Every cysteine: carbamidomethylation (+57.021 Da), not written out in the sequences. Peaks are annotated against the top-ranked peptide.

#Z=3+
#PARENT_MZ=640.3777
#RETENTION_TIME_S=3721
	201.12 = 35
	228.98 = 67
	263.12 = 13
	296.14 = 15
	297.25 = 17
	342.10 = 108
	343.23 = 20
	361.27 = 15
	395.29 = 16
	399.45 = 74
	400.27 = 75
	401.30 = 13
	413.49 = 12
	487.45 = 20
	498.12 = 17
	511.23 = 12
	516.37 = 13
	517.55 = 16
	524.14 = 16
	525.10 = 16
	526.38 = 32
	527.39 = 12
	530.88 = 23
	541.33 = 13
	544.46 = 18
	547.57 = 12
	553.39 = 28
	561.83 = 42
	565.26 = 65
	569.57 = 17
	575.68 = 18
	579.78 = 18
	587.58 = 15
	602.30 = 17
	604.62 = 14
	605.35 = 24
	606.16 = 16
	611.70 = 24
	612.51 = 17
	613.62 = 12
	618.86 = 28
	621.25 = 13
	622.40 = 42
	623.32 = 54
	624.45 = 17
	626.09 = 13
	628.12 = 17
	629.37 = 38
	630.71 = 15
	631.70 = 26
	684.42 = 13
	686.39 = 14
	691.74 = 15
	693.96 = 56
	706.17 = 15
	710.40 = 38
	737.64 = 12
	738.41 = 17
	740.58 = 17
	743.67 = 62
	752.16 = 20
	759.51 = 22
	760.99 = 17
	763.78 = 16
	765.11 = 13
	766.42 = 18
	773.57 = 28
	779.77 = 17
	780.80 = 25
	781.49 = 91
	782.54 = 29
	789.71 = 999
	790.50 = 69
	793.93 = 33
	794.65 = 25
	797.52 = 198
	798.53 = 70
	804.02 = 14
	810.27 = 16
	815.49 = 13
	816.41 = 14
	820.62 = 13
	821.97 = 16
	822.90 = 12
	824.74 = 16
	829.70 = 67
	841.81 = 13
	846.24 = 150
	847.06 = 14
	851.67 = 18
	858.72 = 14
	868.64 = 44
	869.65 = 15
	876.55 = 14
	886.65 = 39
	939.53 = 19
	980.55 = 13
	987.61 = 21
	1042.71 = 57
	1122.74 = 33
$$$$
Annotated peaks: y7 797.52, y7^2 399.45, y8 868.64, y15^2 789.71, y16^2 846.24, b2 228.98, b3 342.10, b11 1122.74, b11^2 561.83, a2 201.12, y7 13C 798.53, y8 13C 869.65
Leading candidate: DLIPVTVIEAAPNVVLQK
Reliability: confident, 99%
Molecular formula: C88H151N21O26; Theoretical neutral mass: 1918.1139 Da; Precursor mass error: -1.4 ppm; Share of listed intensity explained: 47%; Protein match: Large ribosomal subunit protein uL3 (rplC, P42920); Location: 21-38; Organism: Bacillus subtilis; Observed mass: 1918.111 Da; Residues the ladder does not order: D1-L2, P4-A10, P12-K18

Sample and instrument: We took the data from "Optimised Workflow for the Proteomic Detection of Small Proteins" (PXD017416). Species of origin: Bacillus subtilis subsp. subtilis str. 168. The sample: strain: 168 trp+; material: cells (intracellular proteins); extract: Lys-C digest; method: LTQ Orbitrap Elite, CID. Acquired with CID fragmentation. Low-resolution MS/MS; allow 0.5 m/z on fragment masses.